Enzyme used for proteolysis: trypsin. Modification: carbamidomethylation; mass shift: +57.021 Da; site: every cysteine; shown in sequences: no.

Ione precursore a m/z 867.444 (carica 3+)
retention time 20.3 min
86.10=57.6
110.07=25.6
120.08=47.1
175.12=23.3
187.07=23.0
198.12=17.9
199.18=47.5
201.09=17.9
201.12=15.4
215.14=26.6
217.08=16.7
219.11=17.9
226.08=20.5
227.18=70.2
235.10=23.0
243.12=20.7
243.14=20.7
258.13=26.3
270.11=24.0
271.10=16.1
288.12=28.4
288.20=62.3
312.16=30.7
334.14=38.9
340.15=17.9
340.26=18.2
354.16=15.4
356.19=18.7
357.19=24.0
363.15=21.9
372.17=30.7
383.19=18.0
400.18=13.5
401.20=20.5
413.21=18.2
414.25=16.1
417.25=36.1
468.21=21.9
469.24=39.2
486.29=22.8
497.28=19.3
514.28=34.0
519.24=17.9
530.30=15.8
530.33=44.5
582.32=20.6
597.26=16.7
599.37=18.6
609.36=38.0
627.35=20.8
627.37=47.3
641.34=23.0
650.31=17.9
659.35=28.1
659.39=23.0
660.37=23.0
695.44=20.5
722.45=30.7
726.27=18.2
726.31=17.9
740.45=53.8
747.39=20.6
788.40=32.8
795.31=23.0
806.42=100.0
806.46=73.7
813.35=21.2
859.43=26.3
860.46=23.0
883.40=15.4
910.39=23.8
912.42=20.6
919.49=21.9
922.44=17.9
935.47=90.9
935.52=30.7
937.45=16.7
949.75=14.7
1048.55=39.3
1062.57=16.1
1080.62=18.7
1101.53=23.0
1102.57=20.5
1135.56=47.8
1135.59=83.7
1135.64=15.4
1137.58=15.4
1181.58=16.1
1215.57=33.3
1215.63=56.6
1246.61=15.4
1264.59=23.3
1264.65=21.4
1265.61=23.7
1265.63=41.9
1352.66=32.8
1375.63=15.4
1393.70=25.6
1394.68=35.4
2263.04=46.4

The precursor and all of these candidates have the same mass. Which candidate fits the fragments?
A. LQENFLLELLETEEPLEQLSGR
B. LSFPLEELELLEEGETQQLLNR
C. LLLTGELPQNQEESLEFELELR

Select C (LLLTGELPQNQEESLEFELELR). Matched fragment ions of the b and y series: 1 for A, 2 for B and 13 for C.

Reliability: 0.99
Peak assignments: F immonium = 120.08, y1 = 175.12, a2 = 199.18, b2 = 227.18, int TGE-H2O = 270.11, int TGE = 288.12, y2 = 288.20, b3 = 340.26, y3 = 417.25, y4 = 530.33, int PQNQE = 597.26, b6-H2O = 609.36, b6 = 627.37, b7-H2O = 722.45, int PQNQEE = 726.31, b7 = 740.45, y15-NH3^2 = 922.44, y7 = 935.47, y8 = 1048.55, b10-NH3 = 1062.57, y9 = 1135.59, y10-H2O = 1246.61, y10 = 1264.65, y11 = 1393.70